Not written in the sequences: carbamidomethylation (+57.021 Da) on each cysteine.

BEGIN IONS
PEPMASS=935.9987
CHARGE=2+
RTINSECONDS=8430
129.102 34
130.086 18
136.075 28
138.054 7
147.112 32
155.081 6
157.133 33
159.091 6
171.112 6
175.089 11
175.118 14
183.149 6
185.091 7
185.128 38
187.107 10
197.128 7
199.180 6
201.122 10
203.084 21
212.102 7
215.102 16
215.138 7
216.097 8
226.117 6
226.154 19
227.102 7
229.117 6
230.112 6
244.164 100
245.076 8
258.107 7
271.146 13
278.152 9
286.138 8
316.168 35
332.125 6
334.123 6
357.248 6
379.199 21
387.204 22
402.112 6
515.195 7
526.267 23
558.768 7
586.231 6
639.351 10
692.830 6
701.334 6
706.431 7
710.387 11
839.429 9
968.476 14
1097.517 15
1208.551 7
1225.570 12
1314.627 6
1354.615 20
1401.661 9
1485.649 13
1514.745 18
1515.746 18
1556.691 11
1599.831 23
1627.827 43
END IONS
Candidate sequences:
1) DVAPEFREQLESLIPK - 90%
Mods: none; Error: -0.4 ppm; Intensity explained: 39%; Backbone bonds with an ion: 7 of 15; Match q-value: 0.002; From protein: Atlastin 3 (ATL3, A0A671UMT4); Residues: 270-285; Measured neutral mass: 1869.983 Da
Peak assignments: {"129.102": "y1-H2O", "130.086": "y1-NH3", "147.112": "y1", "187.107": "a2", "215.102": "b2", "226.154": "y2-H2O", "244.164": "y2", "286.138": "b3", "357.248": "y3", "701.334": "b12^2", "1314.627": "b11", "1401.661": "b12", "1514.745": "b13", "1515.746": "b13+i", "1599.831": "a14", "1627.827": "b14"}

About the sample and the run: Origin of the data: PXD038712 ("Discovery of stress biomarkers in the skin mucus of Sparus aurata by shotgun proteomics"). Source species: Sparus aurata. Conditions of this sample: material: skin mucus; treatment: hypoxia. Proteins were digested with trypsin. Spectrometer: Q Exactive.